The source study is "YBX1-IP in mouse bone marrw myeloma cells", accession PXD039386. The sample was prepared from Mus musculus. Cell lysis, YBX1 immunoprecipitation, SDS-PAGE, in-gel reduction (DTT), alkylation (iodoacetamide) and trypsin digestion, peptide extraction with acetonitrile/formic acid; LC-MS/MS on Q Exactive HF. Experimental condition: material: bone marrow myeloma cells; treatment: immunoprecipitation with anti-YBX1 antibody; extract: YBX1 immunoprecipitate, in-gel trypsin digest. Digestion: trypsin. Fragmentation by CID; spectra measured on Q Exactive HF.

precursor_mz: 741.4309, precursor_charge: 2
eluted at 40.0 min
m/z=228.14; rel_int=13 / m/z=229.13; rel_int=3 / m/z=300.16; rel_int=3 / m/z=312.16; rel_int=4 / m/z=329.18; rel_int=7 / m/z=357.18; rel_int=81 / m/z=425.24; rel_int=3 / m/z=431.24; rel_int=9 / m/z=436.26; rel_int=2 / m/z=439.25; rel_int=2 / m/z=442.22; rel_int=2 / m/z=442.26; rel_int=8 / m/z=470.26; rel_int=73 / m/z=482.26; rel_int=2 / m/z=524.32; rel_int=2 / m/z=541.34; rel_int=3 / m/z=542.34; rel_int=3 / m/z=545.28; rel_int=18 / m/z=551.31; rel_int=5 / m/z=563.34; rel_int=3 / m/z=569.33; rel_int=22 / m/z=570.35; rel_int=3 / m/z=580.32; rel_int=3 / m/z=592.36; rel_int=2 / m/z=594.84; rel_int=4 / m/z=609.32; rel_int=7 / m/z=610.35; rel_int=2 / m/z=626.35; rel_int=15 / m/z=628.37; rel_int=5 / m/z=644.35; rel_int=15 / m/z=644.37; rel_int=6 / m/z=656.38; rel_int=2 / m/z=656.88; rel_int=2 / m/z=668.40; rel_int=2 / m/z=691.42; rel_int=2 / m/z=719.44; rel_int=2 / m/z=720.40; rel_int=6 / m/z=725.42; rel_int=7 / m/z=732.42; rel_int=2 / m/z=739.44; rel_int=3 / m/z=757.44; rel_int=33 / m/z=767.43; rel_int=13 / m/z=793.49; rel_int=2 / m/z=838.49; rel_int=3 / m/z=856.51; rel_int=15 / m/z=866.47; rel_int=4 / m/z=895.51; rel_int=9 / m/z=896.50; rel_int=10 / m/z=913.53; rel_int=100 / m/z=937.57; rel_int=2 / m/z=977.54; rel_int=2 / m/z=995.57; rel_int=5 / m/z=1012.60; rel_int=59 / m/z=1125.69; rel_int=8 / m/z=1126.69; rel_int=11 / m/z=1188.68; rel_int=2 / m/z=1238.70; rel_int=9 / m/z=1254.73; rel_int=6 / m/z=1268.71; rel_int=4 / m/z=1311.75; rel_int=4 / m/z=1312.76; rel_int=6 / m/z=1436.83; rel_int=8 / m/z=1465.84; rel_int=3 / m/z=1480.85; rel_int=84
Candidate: [Carbamidomethyl]-IGELVGVLVNHFK
Estimated probability: 90%
Modifications: carbamidomethylation on the N-terminus | Monoisotopic mass: 1480.8402 Da | Error: +4.8 ppm | Backbone bonds with an ion: 11 of 12 | Protein's organism: Mus musculus | Precursor neutral mass: 1480.847 Da | Order taken from the database: F12-K13
Assignments:
  228.14 b2
  300.16 int. GEL
  329.18 a3
  357.18 b3
  431.24 y3
  442.26 a4
  470.26 b4
  541.34 a5
  545.28 y4
  551.31 b5-H2O
  563.34 y10^2+
  569.33 b5
  594.84 b11^2+
  626.35 b6
  644.35 y5
  656.38 y12^2+
  656.88 y12^2+ isotope
  725.42 b7
  732.42 prec-H2O^2+
  757.44 y6
  838.49 b8
  856.51 y7
  896.50 y8-NH3
  913.53 y8
  937.57 b9
  995.57 y9-NH3
  1012.60 y9
  1125.69 y10
  1188.68 b11
  1254.73 y11
  1311.75 y12
  1312.76 y12 isotope